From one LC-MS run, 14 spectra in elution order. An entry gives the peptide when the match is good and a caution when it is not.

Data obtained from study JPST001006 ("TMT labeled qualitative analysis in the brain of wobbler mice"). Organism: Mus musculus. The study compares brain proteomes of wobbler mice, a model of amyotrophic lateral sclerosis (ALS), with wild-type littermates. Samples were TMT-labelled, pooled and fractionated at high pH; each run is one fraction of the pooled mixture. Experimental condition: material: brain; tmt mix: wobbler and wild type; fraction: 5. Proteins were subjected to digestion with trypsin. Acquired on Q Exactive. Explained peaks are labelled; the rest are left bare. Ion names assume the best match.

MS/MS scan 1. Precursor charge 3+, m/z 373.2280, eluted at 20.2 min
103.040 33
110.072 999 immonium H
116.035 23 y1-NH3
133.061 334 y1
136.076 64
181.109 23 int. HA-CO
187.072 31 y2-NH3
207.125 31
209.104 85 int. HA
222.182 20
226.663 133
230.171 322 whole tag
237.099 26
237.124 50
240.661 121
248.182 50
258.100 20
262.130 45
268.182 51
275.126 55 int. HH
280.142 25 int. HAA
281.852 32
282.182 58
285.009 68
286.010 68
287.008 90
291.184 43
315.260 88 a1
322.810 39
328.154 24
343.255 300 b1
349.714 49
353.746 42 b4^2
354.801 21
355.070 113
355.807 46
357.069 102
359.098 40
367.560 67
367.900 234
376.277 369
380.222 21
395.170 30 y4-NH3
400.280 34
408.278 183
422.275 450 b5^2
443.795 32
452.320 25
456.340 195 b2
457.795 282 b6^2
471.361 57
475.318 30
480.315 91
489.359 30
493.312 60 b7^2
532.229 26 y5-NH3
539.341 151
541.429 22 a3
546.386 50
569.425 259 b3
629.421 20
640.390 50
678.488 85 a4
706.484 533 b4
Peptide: (tmt)-ILLHHAAN
Conf.: 0.99
Explained intensity: 60% | Stretches of unproven order: none

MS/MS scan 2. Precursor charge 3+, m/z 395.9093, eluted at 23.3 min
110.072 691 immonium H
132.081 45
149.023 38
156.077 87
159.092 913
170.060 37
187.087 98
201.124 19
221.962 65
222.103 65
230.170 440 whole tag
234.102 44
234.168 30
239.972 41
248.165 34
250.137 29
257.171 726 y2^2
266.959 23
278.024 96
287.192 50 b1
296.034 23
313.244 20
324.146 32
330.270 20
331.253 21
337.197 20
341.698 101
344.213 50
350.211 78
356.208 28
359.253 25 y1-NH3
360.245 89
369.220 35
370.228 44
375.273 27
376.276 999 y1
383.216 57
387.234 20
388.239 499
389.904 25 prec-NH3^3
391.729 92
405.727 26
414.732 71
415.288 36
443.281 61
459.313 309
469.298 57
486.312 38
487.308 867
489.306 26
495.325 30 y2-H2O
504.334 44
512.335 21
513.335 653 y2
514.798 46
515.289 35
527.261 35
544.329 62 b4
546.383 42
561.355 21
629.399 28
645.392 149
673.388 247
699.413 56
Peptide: (tmt)-GVSAQHK(tmt) as its M+1 isotope
Conf.: 0.90
Explained intensity: 42% | Stretches of unproven order: V2-A4

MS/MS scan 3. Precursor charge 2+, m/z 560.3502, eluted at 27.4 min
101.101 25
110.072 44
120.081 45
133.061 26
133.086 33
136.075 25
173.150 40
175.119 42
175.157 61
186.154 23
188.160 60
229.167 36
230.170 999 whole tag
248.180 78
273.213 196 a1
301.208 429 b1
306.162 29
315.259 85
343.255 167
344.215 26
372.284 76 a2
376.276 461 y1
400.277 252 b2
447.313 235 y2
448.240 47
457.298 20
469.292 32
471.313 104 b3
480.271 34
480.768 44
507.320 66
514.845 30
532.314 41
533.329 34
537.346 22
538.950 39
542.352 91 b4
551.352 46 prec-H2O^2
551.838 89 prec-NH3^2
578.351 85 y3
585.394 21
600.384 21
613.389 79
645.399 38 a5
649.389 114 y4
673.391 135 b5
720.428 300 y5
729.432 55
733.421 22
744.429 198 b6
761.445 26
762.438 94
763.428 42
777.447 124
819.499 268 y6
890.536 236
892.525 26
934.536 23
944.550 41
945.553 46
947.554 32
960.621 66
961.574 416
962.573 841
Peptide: (tmt)-AVAAMAK(tmt)
Conf.: 0.99
Explained intensity: 54% | Stretches of unproven order: none

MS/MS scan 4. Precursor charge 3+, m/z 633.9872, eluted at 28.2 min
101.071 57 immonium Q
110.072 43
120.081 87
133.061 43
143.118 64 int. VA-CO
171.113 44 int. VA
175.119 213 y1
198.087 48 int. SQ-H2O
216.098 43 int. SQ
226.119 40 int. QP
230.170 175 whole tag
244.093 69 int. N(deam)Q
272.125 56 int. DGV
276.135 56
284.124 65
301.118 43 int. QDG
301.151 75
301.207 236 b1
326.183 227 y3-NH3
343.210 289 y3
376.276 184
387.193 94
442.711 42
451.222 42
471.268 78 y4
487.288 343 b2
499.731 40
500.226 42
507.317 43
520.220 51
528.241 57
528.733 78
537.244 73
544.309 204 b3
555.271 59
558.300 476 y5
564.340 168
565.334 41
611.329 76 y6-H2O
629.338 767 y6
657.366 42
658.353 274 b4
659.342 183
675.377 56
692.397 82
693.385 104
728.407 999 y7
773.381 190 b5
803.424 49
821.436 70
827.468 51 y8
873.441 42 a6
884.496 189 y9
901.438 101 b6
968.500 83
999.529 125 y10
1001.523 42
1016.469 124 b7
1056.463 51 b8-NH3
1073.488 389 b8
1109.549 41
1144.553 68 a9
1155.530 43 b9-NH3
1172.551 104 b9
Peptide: (tmt)-AWGNN(deam)QDGVVASQPAR
Conf.: 0.70
Could also be: (tmt)-AWGN(deam)NQDGVVASQPAR, 0.30

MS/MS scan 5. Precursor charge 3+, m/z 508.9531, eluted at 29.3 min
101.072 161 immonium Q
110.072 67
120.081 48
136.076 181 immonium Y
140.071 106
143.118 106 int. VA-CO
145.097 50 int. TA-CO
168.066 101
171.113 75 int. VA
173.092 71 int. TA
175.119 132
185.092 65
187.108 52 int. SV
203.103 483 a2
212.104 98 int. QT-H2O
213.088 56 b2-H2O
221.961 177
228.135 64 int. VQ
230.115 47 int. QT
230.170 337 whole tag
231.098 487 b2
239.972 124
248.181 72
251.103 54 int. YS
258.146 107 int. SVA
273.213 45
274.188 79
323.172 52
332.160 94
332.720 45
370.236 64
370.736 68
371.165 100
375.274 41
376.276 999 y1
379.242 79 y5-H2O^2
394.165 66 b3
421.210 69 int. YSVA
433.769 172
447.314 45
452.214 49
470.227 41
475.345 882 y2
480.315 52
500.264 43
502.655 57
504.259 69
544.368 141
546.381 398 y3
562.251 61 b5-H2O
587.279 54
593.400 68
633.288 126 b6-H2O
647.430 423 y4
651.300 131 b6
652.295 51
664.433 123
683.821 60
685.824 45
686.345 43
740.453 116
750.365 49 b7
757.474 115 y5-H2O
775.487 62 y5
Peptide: TEYSVAVQTAVK(tmt)
Conf.: 0.99
Explained intensity: 68% | Stretches of unproven order: T1-E2, S4-A6

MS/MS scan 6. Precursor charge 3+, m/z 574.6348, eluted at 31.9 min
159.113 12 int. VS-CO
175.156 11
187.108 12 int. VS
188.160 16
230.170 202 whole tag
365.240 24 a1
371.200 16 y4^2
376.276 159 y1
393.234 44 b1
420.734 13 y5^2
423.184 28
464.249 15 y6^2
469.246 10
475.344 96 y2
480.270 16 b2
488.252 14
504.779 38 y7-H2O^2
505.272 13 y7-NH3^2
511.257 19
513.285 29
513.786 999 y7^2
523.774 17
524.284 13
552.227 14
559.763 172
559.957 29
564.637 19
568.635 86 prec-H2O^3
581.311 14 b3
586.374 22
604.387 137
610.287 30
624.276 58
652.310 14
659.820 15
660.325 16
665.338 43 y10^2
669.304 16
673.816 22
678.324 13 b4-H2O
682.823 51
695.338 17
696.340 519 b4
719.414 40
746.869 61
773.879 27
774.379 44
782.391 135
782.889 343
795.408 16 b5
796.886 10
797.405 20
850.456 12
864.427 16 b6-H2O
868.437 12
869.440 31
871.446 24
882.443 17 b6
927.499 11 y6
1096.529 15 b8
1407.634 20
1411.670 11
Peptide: (tmt)-YSTDVSVDEVK(tmt) with a sodium ion in place of a proton (+21.982 Da) (unlocalised)
Conf.: 0.90

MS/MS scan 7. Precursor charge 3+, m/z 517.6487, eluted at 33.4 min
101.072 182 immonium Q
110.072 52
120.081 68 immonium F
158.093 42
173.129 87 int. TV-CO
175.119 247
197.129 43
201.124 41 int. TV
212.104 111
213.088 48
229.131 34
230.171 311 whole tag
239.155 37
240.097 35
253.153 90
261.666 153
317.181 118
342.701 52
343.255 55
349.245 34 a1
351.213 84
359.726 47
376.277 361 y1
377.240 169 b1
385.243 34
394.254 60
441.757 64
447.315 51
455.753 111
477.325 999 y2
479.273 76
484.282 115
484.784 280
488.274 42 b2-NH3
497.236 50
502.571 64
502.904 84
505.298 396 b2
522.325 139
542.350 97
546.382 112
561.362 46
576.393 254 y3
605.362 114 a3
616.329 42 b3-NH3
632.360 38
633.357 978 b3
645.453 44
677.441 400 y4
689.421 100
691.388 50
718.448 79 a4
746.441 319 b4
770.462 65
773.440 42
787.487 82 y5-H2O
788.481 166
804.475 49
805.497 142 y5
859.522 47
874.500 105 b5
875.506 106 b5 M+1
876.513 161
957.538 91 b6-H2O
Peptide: (tmt)-FQQIQTVTK(tmt)
Conf.: 0.99
Explained intensity: 61% | Stretches of unproven order: none

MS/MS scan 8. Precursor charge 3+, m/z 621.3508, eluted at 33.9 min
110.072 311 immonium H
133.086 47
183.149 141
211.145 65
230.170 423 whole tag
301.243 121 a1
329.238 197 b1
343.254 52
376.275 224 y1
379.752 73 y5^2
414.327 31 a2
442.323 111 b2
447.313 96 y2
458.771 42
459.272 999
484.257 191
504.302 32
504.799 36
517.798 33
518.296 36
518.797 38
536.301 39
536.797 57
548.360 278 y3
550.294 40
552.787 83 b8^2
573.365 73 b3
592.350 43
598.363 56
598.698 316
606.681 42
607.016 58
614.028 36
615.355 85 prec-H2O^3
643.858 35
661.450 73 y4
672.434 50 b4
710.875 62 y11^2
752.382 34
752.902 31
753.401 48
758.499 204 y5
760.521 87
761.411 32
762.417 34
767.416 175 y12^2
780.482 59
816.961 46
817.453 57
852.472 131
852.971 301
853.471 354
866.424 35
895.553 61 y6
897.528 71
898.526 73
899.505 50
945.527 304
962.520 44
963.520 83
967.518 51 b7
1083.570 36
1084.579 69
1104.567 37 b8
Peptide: (tmt)-VIMVTGDHPITAK(tmt) plus a sodium ion in place of a proton (+21.982 Da), site not determined
Conf.: 0.90

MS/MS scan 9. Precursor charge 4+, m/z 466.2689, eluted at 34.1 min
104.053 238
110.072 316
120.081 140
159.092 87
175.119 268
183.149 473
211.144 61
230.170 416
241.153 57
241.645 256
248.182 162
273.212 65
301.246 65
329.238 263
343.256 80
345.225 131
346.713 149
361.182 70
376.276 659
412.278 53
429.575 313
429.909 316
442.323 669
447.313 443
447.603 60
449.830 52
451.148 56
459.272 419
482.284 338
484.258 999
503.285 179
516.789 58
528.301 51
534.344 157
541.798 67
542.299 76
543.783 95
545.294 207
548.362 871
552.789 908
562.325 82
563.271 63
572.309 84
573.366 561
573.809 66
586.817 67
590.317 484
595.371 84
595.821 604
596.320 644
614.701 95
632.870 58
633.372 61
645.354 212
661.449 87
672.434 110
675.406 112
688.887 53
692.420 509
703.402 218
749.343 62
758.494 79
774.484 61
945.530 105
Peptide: unknown

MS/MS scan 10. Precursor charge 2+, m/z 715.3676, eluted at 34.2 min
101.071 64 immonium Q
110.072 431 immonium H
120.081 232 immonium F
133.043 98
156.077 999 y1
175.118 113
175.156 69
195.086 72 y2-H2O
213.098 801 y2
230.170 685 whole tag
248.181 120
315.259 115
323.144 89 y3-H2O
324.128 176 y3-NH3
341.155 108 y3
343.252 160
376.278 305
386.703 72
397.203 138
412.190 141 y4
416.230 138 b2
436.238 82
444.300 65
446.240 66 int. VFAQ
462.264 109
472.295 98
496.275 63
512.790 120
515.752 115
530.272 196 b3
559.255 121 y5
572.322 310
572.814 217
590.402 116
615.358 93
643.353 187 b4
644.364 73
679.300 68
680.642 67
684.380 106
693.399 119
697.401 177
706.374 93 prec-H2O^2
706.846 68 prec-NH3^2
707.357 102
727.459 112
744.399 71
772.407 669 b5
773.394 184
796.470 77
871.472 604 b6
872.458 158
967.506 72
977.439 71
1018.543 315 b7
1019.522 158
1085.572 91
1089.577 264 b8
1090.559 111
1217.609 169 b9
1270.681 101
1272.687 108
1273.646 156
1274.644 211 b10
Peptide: (tmt)-ADNIEVFAQGH
Conf.: 0.99
Explained intensity: 59% | Stretches of unproven order: A1-D2

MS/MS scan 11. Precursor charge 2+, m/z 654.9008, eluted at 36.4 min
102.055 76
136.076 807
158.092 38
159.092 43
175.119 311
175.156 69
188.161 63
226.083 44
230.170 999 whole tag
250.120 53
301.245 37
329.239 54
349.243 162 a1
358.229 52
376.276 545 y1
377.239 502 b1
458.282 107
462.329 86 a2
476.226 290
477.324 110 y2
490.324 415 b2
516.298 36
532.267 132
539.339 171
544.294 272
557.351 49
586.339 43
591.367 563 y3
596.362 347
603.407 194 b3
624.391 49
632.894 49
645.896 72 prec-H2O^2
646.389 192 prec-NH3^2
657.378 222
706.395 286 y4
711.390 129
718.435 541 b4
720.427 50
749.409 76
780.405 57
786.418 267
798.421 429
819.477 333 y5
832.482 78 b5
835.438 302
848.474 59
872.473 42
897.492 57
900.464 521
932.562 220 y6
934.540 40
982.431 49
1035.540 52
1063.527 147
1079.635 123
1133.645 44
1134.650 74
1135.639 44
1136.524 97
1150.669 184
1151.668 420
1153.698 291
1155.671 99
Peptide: (tmt)-FIIDNTK(tmt)
Conf.: 0.98
Explained intensity: 43% | Stretches of unproven order: none

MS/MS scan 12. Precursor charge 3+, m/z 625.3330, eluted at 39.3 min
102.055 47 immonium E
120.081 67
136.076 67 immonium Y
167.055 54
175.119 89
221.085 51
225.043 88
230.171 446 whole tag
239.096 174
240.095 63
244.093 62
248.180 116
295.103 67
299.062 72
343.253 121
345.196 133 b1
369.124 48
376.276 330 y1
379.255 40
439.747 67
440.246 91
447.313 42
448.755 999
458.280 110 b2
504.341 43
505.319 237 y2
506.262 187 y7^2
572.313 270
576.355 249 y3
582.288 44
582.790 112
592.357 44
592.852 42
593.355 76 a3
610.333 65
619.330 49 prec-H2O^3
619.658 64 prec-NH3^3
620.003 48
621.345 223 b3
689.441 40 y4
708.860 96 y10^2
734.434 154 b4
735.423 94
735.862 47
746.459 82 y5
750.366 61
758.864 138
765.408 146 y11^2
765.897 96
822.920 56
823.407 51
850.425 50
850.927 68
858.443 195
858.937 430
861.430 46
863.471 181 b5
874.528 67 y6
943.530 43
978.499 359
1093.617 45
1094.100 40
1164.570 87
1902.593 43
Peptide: (tmt)-DLYLEDQGLAEK(tmt) with a sodium ion in place of a proton (+21.982 Da) (unlocalised)
Conf.: 0.90

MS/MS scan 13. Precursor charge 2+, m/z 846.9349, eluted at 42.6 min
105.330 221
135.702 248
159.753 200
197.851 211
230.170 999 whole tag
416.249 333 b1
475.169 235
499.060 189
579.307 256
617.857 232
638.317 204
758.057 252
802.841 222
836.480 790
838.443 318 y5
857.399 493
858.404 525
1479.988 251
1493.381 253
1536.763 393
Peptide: (tmt)-WDPEPNC(cam)TSK(tmt) as its M+1 isotope
Conf.: 0.40

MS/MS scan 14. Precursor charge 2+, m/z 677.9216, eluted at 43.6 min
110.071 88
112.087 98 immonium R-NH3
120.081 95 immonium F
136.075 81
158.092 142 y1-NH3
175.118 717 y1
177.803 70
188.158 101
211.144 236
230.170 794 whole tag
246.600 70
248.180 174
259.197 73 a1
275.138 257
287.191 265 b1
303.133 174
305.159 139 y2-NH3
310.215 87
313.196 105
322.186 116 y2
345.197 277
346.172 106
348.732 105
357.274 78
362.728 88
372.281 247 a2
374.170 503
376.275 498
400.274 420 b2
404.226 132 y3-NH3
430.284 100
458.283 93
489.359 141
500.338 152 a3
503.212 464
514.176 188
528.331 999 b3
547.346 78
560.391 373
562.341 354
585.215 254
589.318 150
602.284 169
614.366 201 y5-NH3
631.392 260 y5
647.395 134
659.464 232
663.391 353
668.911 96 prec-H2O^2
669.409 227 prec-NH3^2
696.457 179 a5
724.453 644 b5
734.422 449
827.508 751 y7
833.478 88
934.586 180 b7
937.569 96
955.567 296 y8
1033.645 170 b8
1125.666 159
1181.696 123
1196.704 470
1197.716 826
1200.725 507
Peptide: (tmt)-GLQPVPIVFR
Conf.: 0.99
Explained intensity: 45% | Stretches of unproven order: P4-V5, P6-I7